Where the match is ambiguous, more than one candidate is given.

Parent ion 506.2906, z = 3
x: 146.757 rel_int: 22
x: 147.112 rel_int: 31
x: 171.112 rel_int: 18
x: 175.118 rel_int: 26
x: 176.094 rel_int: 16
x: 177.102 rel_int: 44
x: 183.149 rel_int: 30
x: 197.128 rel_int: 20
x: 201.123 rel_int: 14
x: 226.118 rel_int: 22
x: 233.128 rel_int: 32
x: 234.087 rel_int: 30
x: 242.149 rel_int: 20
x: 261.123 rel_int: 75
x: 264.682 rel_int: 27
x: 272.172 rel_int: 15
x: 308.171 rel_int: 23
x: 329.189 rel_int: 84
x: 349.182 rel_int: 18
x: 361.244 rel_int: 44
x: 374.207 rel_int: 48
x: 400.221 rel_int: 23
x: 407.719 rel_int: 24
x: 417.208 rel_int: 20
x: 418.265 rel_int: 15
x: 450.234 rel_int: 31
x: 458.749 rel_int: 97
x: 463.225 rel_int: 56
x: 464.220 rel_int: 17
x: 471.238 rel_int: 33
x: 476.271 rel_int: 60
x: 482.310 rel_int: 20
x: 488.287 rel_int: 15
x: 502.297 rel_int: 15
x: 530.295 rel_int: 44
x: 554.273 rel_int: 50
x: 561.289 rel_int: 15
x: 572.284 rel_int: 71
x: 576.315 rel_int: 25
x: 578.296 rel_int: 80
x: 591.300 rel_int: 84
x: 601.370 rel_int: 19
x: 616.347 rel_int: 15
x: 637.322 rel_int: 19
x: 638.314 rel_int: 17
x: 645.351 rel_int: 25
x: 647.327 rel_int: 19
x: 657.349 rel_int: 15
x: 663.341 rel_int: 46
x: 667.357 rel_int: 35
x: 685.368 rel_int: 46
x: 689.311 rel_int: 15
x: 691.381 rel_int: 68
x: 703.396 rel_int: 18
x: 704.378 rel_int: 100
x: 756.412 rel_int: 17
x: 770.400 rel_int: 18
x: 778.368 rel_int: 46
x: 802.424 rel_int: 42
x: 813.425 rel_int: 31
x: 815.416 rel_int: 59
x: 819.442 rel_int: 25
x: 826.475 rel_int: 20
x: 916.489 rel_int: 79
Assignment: VKPYLPQIC[Carbamidomethyl]GTIK
Probability: 0.99
Alternatives: none in contention
Modified residues: carbamidomethylation on C9; Chemical formula: C70H117N17O18S; Share of listed intensity explained: 27%; Cleavages seen: 9 of 12; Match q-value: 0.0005; Measured neutral mass: 1515.850 Da
Ion assignments: 147.112 [y1], 361.244 [y3], 418.265 [y4], 578.296 [y5], 691.381 [y6], 819.442 [y7], 916.489 [y8], 458.749 [y8^2+], 645.351 [y11^2+], 488.287 [b4], 601.370 [b5], 826.475 [b7], 201.123 [y4-NH3^2+], 450.234 [y8-NH3^2+], 374.207 [int. PYL]

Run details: Derived from Arabidopsis thaliana. The peptides come from proteins digested with trypsin.